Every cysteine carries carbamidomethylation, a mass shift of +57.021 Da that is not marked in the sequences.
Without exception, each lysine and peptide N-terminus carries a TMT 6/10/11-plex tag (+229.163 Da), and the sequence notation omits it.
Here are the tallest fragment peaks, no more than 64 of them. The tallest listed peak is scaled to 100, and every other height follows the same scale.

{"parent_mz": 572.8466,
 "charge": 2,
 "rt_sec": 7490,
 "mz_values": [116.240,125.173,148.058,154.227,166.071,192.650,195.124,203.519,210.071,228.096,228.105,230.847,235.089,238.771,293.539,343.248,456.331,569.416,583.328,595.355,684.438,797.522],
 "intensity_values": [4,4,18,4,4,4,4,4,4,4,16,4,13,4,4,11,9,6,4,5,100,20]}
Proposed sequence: IILDLISE (50%) / LIIDILSE (50%)
The I/L forms fit the peaks equally well.
Measured neutral mass: 1143.679 Da
Peak labels for the leading candidate: 148.058 -> y1 +E; 235.089 -> y2 +S; 343.248 -> b1 +I; 456.331 -> b2 +I; 569.416 -> b3 +L; 684.438 -> b4 +D; 797.522 -> b5 +L

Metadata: The analysed material came from Mus musculus. Sample conditions: run type: fraction series; material: striatum; mixed conditions: vehicle + L-dopa and sitagliptin + L-dopa; fraction: fraction 09. Digestion enzyme: trypsin. Instrument used: Orbitrap Exploris 240. Fragmentation used: HCD.